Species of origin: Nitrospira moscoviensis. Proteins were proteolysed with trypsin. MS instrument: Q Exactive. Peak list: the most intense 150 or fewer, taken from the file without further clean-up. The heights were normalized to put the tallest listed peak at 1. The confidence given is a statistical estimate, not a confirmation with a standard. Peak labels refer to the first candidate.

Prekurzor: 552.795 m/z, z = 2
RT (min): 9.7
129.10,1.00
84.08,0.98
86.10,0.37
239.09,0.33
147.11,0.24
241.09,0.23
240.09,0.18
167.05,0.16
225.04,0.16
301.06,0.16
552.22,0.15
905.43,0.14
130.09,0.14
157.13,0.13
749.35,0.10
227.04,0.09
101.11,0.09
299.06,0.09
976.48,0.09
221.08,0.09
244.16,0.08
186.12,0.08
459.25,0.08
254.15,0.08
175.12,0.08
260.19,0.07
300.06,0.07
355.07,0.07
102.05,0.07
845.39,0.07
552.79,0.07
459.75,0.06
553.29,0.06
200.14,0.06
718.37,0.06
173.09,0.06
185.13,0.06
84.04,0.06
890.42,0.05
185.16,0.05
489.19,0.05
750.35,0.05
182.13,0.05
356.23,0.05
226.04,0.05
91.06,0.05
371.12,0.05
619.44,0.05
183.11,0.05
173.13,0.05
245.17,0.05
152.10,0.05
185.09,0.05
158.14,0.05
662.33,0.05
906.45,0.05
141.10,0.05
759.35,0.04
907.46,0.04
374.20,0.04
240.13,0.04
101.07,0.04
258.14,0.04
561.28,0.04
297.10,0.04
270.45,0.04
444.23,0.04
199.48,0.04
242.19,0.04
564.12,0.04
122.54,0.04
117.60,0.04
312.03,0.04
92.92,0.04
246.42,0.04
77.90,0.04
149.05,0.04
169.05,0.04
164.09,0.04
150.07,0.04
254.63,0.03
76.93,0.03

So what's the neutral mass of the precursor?
The value is 1103.575 Da, the product of (m/z − 1.00728) and 2.

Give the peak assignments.
147.11: y1, 260.19: y2, 561.28: y5, 662.33: y6, 749.35: y7, 905.43: y9, 976.48: y10, 200.14: b2, 356.23: b4, 845.39: b9, 129.10: y1-H2O, 130.09: y1-NH3, 242.19: y2-H2O, 444.23: y9-H2O^2+, 182.13: b2-H2O, 183.11: b2-NH3, 240.13: b3-NH3, 101.11: a1, 84.04: immonium E-H2O, 84.08: immonium K-NH3, 86.10: immonium L/I, 102.05: immonium E, 750.35: y7 M+1

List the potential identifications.
KAGVSTGDELK
ID confidence: 0.99
Alternatives: none found

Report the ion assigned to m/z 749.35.
Assignment for m/z 749.35: y7, i.e. the last 7 residues (STGDELK), charge 1+.